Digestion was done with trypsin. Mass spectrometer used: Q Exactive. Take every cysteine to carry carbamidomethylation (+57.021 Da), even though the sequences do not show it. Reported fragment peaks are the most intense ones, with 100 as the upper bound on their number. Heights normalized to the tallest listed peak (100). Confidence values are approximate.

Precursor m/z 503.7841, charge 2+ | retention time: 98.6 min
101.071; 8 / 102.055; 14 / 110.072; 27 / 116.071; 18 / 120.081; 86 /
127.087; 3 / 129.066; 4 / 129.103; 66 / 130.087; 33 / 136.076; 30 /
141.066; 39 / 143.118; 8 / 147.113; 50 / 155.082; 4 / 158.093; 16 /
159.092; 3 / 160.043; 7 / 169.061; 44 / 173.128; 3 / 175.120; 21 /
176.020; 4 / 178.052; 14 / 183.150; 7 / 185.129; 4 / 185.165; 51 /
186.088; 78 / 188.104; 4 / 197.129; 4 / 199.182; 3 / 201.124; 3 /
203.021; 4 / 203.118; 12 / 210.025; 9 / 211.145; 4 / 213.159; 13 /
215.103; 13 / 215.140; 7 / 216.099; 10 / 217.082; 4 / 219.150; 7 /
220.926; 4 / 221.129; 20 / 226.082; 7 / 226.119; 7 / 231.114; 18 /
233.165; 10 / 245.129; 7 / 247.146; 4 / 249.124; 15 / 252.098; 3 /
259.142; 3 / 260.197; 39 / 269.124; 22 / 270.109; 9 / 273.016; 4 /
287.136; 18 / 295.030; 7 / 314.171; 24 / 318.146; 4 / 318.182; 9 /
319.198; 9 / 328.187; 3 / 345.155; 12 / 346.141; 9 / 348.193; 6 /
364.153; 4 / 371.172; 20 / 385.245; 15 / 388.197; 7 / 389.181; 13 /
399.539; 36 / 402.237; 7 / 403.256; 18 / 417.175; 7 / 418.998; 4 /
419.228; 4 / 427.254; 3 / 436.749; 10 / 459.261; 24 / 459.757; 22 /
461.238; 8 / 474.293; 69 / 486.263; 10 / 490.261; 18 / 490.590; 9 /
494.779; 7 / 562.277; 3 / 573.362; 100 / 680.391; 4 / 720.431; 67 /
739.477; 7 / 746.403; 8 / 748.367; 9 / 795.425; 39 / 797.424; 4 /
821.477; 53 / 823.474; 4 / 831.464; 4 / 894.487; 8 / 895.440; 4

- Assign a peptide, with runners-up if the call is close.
  ANTFVAE[Methyl]LK
ID confidence: 0.90

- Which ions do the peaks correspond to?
  y1	147.11
y2	260.20
y3	403.26
y4	474.29
y5	573.36
y6	720.43
y7	821.48
b2	186.09
b3	287.14
y1-18	129.10
y1-17	130.09
y3-18	385.25
y7-18^2	402.24
y8-18^2	459.26
b2-17	169.06
b3-18	269.12
b3-17	270.11
b4-17	417.18
a2	158.09
a3	259.14
precursor-18^2	494.78
NT-28 internal	188.10
AE[Methyl] internal	215.10
NT internal	216.10
FV-28 internal	219.15
TF-28 internal	221.13
TF-18 internal	231.11
FV internal	247.15
TF internal	249.12
VAE[Methyl] internal	314.17
FVA internal	318.18
AE[Methyl]L internal	328.19
TFV internal	348.19
TFVA internal	419.23
VAE[Methyl]L internal	427.25
FVAE[Methyl] internal	461.24
imm F	120.08